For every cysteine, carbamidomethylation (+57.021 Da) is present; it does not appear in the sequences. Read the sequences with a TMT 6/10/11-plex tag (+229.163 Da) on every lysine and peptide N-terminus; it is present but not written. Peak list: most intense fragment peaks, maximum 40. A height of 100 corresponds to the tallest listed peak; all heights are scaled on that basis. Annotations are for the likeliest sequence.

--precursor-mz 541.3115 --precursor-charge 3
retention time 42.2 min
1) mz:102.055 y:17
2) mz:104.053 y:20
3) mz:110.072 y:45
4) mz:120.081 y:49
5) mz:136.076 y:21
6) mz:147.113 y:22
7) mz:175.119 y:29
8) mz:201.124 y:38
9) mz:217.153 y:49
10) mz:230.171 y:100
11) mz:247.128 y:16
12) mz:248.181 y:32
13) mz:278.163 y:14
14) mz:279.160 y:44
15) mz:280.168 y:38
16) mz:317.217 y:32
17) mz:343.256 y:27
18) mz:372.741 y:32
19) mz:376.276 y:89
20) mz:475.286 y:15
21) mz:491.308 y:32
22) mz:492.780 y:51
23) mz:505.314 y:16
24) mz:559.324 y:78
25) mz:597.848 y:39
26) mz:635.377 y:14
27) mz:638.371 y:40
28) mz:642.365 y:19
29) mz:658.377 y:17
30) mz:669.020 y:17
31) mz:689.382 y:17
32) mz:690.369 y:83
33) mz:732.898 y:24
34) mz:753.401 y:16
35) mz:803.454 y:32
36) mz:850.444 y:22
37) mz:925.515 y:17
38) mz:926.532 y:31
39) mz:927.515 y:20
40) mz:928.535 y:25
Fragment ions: 376.276 [y1], 491.308 [y2], 638.371 [y3], 753.401 [y4], 850.444 [y5], 492.780 [b6++], 642.365 [b3-NH3], 120.081 [immonium F], 230.171 [intact tag]
Interpretation: RLCLPDFDK (almost certain, 98%)
Modified residues: only the fixed ones; Chemical formula: C67[13C]8H122N16[15N]2O19S; Monoisotopic mass: 1620.9063 Da; Share of listed intensity explained: 31%; Backbone bonds with an ion: 5 of 8; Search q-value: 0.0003; Protein: Branched-chain-amino-acid aminotransferase, mitochondrial (Bcat2, O35854); Position in protein: 134-142; Neutral mass: 1620.913 Da

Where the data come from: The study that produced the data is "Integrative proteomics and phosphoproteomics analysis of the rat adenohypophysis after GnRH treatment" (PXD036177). The origin of the sample is Rattus norvegicus. Conditions of this sample: material: adenohypophysis; multiplexed conditions: negative control and GnRH (gonadorelin) treated. The digest was prepared with trypsin. Instrument and fragmentation method: Q Exactive HF, HCD.